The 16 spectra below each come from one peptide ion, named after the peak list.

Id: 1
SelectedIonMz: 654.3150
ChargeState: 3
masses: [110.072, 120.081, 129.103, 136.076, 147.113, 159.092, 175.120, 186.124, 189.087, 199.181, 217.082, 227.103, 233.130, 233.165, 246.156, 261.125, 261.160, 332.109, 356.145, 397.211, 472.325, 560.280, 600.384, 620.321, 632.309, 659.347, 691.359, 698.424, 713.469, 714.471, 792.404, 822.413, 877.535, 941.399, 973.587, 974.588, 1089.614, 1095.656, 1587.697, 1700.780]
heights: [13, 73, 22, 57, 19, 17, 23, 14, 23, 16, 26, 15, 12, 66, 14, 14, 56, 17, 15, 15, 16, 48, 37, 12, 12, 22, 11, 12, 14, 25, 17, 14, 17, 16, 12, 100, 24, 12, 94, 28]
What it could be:
- FLLPEEYKNWEDSYK - 0.90
Modified residues: none; Bond coverage: 5 of 14; Protein: Phospholipid-transporting ATPase (Tb11.02.0850, Q386H6)
Explained peaks:
120.081 → immonium F
129.103 → y1-H2O
136.076 → immonium Y
147.113 → y1
159.092 → immonium W
227.103 → int(PE)
233.165 → a2
261.160 → b2
332.109 → int(EDS)
356.145 → int(PEE)
397.211 → y3
941.399 → y7
1587.697 → y12
1700.780 → y13

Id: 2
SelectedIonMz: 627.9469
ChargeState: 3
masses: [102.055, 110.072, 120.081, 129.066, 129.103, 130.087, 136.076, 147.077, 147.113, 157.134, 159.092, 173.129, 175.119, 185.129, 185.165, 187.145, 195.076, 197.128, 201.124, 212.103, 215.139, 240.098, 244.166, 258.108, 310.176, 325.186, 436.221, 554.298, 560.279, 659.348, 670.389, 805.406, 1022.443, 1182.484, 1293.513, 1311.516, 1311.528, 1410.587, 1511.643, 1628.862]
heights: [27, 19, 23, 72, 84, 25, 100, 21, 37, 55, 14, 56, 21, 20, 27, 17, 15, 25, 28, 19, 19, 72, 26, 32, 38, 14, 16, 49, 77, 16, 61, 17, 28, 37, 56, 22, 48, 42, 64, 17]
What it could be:
- EQITVEC(+57.02)GC(+57.02)HNPFYK - 0.99
Modified residues: carbamidomethylation on C7 and carbamidomethylation on C9; Bond coverage: 9 of 14; Protein: dolichyl-diphosphooligosaccharide--protein glycotransferase (Tb05.28F8.500, Q57W35)
Explained peaks:
102.055 → a1
110.072 → immonium H
120.081 → immonium F
129.103 → y1-H2O
130.087 → y1-NH3
136.076 → immonium Y
147.077 → y2-NH3++
147.113 → y1
173.129 → int(TV-CO)
187.145 → int(IT-CO)
197.128 → int(IT-H2O)
201.124 → int(TV)
212.103 → int(NP)
215.139 → int(IT)
240.098 → b2-H2O
258.108 → b2
310.176 → y2
554.298 → y4
805.406 → y6
1182.484 → y9
1293.513 → y10-H2O
1311.516 → b11-NH3
1311.528 → y10
1410.587 → y11
1511.643 → y12

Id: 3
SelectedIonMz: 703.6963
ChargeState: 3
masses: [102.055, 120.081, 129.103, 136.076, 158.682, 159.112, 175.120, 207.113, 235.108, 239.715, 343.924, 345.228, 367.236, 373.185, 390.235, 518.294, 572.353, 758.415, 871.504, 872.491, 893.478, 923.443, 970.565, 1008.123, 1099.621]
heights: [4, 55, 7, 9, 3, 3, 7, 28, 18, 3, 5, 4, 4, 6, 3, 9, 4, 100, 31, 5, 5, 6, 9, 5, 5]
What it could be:
- SFFGVDNPFQVIGEINGLR - 0.90
Modified residues: none; Bond coverage: 7 of 18; Protein: Chaperone protein DNAJ, putative (Tb11.01.6780, Q381S2)
Explained peaks:
102.055 → immonium E
120.081 → immonium F
175.120 → y1
207.113 → a2
235.108 → b2
345.228 → y3
373.185 → int(PFQ)
572.353 → y5
758.415 → y7
871.504 → y8
970.565 → y9

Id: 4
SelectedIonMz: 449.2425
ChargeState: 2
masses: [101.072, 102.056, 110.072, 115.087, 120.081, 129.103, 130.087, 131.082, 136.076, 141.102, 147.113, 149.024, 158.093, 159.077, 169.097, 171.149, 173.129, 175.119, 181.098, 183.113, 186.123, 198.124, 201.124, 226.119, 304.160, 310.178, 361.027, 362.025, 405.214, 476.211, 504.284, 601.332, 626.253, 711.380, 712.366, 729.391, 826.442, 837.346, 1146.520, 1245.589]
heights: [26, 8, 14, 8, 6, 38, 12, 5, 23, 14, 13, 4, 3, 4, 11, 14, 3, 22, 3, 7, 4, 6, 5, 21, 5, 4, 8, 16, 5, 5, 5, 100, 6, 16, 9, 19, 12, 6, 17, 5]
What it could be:
- APQPTVER - 0.99
Modified residues: none; Bond coverage: 6 of 7; Protein: Developmentally regulated GTP-binding protein, putative (Tb10.6k15.3970, Q38AS7)
Explained peaks:
101.072 → immonium Q
102.056 → immonium E
141.102 → a2
158.093 → y1-NH3
169.097 → b2
173.129 → int(TV-CO)
175.119 → y1
183.113 → int(TV-H2O)
198.124 → int(PQ-CO)
201.124 → int(TV)
226.119 → int(PQ)
304.160 → y2
405.214 → y7-NH3++
504.284 → y4
601.332 → y5
711.380 → y6-H2O
712.366 → y6-NH3
729.391 → y6
826.442 → y7

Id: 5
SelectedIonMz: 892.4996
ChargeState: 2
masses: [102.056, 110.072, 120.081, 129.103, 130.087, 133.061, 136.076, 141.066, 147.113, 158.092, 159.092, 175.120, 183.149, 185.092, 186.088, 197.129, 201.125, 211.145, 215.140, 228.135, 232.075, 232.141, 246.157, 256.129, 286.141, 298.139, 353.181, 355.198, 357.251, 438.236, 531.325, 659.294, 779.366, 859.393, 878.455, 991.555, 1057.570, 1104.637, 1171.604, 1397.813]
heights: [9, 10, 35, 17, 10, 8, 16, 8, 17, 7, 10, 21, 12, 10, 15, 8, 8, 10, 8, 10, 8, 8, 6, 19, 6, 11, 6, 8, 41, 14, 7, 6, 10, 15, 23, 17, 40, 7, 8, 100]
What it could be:
- EGVTPPVLIFVQSIER - 0.90
Modified residues: none; Bond coverage: 5 of 15; Protein: RNA helicase (Tb11.01.5370, Q382F6)
Explained peaks:
102.056 → a1
120.081 → immonium F
158.092 → y1-NH3
175.120 → y1
286.141 → b3
355.198 → int(GVTP)
991.555 → y8
1104.637 → y9
1397.813 → y12

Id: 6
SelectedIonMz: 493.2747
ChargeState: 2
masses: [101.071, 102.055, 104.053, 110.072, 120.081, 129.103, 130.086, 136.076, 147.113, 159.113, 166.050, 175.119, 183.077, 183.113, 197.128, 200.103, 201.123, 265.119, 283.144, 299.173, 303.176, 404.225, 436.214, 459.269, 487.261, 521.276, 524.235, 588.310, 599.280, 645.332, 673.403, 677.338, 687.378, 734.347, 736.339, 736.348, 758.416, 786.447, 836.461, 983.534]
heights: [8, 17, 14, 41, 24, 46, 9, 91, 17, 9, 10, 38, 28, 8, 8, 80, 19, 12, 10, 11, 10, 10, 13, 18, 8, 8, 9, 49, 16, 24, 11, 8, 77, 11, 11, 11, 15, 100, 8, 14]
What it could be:
- AQVVEVNAR - 0.99
Modified residues: none; Bond coverage: 5 of 8; Protein: Uncharacterized protein (Tb11.01.1960, Q383Q9)
Explained peaks:
101.071 → immonium Q
102.055 → immonium E
175.119 → y1
183.077 → b2-NH3
200.103 → b2
299.173 → b3
459.269 → y4
588.310 → y5
687.378 → y6
786.447 → y7

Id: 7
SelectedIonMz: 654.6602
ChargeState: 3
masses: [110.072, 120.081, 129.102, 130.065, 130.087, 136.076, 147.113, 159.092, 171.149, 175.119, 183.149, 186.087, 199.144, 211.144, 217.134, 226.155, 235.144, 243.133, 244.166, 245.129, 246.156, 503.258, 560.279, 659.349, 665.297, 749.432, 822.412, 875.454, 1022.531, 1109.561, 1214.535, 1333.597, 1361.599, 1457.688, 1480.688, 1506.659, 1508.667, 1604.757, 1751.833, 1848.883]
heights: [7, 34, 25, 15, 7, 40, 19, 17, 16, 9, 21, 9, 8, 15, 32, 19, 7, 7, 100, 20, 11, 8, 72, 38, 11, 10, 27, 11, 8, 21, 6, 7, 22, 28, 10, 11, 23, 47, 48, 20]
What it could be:
- LPFFGETTYRDEYVPK - 0.90
Modified residues: none; Bond coverage: 6 of 15; Protein: STOP axonemal protein (Tb08.11J15.480, Q57YM5)
Explained peaks:
120.081 → immonium F
129.102 → y1-H2O
130.087 → y1-NH3
136.076 → immonium Y
147.113 → y1
183.149 → a2
211.144 → b2
217.134 → int(PF-CO)
226.155 → y2-H2O
244.166 → y2
245.129 → int(PF)
1457.688 → y12
1604.757 → y13
1751.833 → y14
1848.883 → y15

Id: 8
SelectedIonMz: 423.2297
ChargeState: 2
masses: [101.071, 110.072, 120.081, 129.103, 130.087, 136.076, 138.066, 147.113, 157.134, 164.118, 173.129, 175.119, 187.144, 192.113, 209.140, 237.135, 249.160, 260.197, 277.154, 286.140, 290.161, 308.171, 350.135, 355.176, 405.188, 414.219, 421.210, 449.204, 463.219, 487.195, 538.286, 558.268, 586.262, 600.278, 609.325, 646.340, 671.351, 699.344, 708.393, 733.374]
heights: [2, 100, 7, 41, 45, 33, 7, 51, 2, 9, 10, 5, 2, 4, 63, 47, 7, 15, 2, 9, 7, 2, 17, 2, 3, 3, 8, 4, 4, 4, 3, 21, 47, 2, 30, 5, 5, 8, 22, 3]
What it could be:
- HVADYLK - 0.99
Modified residues: none; Bond coverage: 5 of 6; Protein: 60S ribosomal protein L5, putative (Tb09.244.2730, Q38CY8)
Explained peaks:
110.072 → immonium H
129.103 → y1-H2O
130.087 → y1-NH3
136.076 → immonium Y
147.113 → y1
209.140 → a2
237.135 → b2
249.160 → int(YL-CO)
260.197 → y2
277.154 → int(YL)
286.140 → int(VAD)
290.161 → b3-H2O
308.171 → b3
350.135 → int(ADY)
405.188 → b4-H2O
449.204 → int(VADY)
463.219 → int(ADYL)
538.286 → y4
558.268 → a5
586.262 → b5
609.325 → y5
671.351 → a6
699.344 → b6
708.393 → y6

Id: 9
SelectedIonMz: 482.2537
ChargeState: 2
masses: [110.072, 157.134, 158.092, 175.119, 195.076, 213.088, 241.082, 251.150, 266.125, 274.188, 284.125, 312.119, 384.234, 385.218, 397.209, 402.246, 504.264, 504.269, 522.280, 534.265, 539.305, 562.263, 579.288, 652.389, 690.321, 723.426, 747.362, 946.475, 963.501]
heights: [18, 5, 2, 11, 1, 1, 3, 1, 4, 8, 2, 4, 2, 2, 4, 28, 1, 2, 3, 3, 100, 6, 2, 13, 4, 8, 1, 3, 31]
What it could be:
- (-17.03)-QEAIHQVR - 0.99
Modified residues: cyclisation to pyroglutamate on the N-terminus; Bond coverage: 6 of 7; Protein: Acetyl-CoA carboxylase, putative (Tb08.10K10.720, Q57YR7)
Explained peaks:
110.072 → immonium H
158.092 → y1-NH3
175.119 → y1
213.088 → a2
241.082 → b2
251.150 → int(IH)
266.125 → int(HQ)
274.188 → y2
284.125 → a3
312.119 → b3
384.234 → y3-H2O
385.218 → y3-NH3
402.246 → y3
522.280 → y4-NH3
534.265 → a5
539.305 → y4
562.263 → b5
652.389 → y5
690.321 → b6
723.426 → y6
963.501 → parent

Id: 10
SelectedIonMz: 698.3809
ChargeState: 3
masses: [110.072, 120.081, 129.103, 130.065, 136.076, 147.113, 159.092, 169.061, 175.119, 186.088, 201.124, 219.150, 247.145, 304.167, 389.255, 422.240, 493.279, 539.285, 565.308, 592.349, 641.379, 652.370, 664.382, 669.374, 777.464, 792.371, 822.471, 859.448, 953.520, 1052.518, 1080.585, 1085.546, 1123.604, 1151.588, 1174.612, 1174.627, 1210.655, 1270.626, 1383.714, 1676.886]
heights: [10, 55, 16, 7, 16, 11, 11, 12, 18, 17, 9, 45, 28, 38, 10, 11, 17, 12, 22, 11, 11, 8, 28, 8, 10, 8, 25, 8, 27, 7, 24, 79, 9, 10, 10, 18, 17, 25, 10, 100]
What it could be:
- FVGLPPLNAVPEMSPHIFK - 0.90
Modified residues: none; Bond coverage: 7 of 18; Protein: Endosomal trafficking protein RME-8, putative (Tb06.2N9.230, Q584Z0)
Explained peaks:
110.072 → immonium H
120.081 → immonium F
129.103 → y1-H2O
147.113 → y1
186.088 → int(NA)
219.150 → a2
247.145 → b2
304.167 → b3
389.255 → y3-H2O
422.240 → int(PPLN)
493.279 → int(PPLNA)
592.349 → int(PPLNAV)
641.379 → y5
859.448 → y7
1085.546 → y9
1676.886 → y15

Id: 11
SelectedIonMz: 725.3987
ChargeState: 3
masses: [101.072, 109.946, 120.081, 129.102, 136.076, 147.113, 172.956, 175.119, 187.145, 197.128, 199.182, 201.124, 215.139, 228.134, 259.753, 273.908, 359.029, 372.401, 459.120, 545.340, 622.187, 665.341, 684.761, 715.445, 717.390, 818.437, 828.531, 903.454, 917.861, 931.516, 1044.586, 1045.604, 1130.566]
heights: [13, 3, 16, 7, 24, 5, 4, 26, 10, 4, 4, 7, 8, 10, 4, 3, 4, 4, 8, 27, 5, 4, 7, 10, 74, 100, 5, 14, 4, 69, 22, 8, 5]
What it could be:
- GPTQFTASIVQIITGDTLGVR - 0.90
Modified residues: none; Bond coverage: 7 of 20; Protein: Uncharacterized protein (Tb11.01.5780, Q382B8)
Explained peaks:
101.072 → immonium Q
120.081 → immonium F
175.119 → y1
187.145 → int(IT-CO)
197.128 → int(IT-H2O)
201.124 → int(SI)
215.139 → int(IT)
228.134 → a3
545.340 → y5
717.390 → y7
818.437 → y8
903.454 → b9
931.516 → y9
1044.586 → y10
1130.566 → b11

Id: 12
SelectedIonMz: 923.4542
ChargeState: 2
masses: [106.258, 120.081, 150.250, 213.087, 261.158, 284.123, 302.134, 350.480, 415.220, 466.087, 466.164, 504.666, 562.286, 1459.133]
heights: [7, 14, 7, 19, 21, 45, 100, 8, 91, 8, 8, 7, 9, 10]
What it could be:
- (+42.01)-STALFVQATFFNTDNK - 0.90
Modified residues: acetylation on the N-terminus; Bond coverage: 4 of 15; Protein: Amidinotransferase (Tb04.2L9.440, Q581V1)
Explained peaks:
120.081 → immonium F
213.087 → b2-H2O
261.158 → y2
284.123 → b3-H2O
302.134 → b3
415.220 → b4
562.286 → b5

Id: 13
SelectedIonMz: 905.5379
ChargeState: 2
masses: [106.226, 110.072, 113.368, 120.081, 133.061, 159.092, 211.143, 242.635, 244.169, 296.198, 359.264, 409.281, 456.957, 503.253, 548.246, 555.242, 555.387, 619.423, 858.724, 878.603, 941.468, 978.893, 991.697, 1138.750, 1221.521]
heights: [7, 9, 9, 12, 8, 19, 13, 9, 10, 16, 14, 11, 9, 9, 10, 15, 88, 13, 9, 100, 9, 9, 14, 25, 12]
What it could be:
- VSIDDAAFLPIIPVVLK - 0.90
Modified residues: none; Bond coverage: 5 of 16; Protein: Expression site-associated gene (ESAG) protein, putative (25N14.305, Q586I9)
Explained peaks:
120.081 → immonium F
211.143 → int(LP)
296.198 → int(PVV)
359.264 → y3
409.281 → int(IPVV)
555.387 → y5
878.603 → y8
991.697 → y9
1138.750 → y10

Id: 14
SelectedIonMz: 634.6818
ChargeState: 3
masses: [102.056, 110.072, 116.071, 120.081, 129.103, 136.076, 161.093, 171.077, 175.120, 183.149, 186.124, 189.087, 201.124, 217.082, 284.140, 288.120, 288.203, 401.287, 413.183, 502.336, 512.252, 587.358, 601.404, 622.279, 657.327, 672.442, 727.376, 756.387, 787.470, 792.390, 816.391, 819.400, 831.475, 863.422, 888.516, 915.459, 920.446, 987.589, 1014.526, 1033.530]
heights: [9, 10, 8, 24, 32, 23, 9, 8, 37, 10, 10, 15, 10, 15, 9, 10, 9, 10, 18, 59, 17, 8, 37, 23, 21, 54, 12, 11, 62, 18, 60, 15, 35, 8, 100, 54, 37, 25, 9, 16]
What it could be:
- STSKPWEVVTDAVTLIR - 0.99
Modified residues: none; Bond coverage: 11 of 16; Protein: Dynein heavy chain, putative (Tb03.27F10.490, Q57WX6)
Explained peaks:
102.056 → immonium E
161.093 → a2
171.077 → b2-H2O
175.120 → y1
189.087 → b2
201.124 → int(VT)
217.082 → int(TD)
284.140 → int(PW)
288.120 → int(TDA)
288.203 → y2
401.287 → y3
413.183 → int(PWE)
502.336 → y4
512.252 → int(PWEV)
601.404 → y5
672.442 → y6
787.470 → y7
816.391 → b7
888.516 → y8
915.459 → b8
987.589 → y9
1014.526 → b9

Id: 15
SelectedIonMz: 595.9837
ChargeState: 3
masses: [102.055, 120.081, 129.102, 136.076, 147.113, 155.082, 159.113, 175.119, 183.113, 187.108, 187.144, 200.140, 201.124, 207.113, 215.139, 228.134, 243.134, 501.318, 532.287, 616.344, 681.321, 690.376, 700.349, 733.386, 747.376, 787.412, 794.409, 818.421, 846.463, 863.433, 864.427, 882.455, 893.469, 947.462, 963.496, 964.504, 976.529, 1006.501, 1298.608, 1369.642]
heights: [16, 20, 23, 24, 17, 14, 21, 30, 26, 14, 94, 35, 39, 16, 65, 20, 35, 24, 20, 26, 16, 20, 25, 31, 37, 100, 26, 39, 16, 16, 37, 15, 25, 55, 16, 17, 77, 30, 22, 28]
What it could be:
- KEVDVEVTVPSAPPYR - 0.90
Modified residues: none; Bond coverage: 4 of 15; Protein: IQ calmodulin-binding protein (Tb11.1220, Q4FKC2)
Explained peaks:
102.055 → immonium E
136.076 → immonium Y
175.119 → y1
532.287 → y4
700.349 → b6
787.412 → y7
882.455 → b8-H2O
893.469 → parent++

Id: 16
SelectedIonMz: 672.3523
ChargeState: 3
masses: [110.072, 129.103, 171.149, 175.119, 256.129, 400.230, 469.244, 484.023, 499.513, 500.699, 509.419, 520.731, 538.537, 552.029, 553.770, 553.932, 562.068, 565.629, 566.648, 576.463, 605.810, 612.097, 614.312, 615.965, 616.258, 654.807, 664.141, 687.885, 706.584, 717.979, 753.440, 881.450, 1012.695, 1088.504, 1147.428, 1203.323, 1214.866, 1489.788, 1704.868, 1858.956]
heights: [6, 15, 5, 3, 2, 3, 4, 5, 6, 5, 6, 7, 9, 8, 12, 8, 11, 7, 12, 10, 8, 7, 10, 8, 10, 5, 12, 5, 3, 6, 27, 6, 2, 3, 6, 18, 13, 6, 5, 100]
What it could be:
- GVPGTNDAGEVHKPQKPQR - 0.90
Modified residues: none; Bond coverage: 8 of 18
Explained peaks:
110.072 → immonium H
129.103 → a2
175.119 → y1
256.129 → int(PGT)
400.230 → y3
687.885 → y12++
753.440 → y6
881.450 → y16++
1489.788 → y13
1704.868 → y15
1858.956 → y17

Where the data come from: The sample was prepared from Trypanosoma brucei. The peptides result from digestion with trypsin. The peptides were measured on Q Exactive. Peaks come from MaxQuant's processed lists, in which most multiply charged fragments are given as 1+.